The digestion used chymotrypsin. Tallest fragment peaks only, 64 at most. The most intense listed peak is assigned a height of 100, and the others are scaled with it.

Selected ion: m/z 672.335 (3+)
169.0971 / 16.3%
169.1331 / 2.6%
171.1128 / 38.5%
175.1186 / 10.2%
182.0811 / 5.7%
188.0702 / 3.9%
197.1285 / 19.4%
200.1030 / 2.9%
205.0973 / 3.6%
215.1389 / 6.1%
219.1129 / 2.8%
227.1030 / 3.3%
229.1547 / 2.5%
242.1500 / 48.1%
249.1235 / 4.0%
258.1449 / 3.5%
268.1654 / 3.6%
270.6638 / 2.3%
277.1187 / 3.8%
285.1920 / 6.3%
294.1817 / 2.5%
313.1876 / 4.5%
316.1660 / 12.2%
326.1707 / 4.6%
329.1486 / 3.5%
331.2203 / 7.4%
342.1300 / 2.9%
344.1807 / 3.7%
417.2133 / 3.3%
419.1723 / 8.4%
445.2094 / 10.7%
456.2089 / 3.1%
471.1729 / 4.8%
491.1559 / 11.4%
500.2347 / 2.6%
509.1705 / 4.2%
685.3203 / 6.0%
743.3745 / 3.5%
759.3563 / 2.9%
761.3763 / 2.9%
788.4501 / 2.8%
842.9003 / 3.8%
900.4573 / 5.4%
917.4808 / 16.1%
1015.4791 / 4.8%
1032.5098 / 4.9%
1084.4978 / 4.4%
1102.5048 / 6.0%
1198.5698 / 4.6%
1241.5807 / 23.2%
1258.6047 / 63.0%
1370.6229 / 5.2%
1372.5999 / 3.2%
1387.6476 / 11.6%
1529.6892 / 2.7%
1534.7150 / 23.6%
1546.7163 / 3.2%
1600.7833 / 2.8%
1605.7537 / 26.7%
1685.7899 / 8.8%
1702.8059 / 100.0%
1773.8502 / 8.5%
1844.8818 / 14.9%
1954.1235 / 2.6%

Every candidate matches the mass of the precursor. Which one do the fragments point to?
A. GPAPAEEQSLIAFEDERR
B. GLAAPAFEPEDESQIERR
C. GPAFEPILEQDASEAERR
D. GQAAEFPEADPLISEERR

B.

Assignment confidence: 99%
Ions assigned:
ion	m/z
internal AP	169.0971
b2	171.1128
y1	175.1186
internal AF	219.1129
internal EP	227.1030
b3	242.1500
internal FE-CO	249.1235
internal FE	277.1187
a4	285.1920
b4	313.1876
internal PAF	316.1660
y2	331.2203
internal PED	342.1300
internal PAFE	445.2094
internal EPED	471.1729
y11-H2O²⁺	685.3203
y14-H2O²⁺	842.9003
y7-NH3	900.4573
y7	917.4808
y8-NH3	1015.4791
y8	1032.5098
y10-NH3	1241.5807
y10	1258.6047
y11-NH3	1370.6229
y11	1387.6476
y12	1534.7150
y13	1605.7537
y14-NH3	1685.7899
y14	1702.8059
y15	1773.8502
y16	1844.8818